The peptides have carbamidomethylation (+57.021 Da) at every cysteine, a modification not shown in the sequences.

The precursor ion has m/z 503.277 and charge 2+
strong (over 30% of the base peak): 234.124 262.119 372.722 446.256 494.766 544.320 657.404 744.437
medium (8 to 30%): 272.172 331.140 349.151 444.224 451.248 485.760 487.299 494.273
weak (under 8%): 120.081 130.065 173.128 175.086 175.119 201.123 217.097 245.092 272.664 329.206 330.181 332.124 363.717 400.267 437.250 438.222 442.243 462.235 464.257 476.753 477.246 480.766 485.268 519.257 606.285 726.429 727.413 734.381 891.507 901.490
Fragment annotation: 120.081 imm F, 173.128 internal-SL-CO, 175.119 y1, 201.123 internal-SL, 234.124 a2, 245.092 b2-NH3, 262.119 b2, 272.172 y2, 272.664 y5^2+, 329.206 y6^2+, 331.140 b3-H2O, 332.124 b3-NH3, 349.151 b3, 363.717 y7-H2O^2+, 372.722 y7^2+, 400.267 y3, 437.250 y8-H2O^2+, 444.224 b4-H2O, 446.256 y8^2+, 462.235 b4, 487.299 y4, 494.273 parent-H2O^2+, 494.766 parent-NH3^2+, 519.257 b5, 544.320 y5, 606.285 b6, 657.404 y6, 726.429 y7-H2O, 727.413 y7-NH3, 734.381 b7, 744.437 y7, 891.507 y8
Call: NFSLGSKPR 99%
Modifications: none | Matched intensity: 91% | Bond coverage: 8 of 8 | Observed mass: 1004.539 Da | Stretches of unproven order: none

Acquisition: Sample conditions: run type: standard. The data were collected using HCD fragmentation. Sample: chemically synthesised peptides.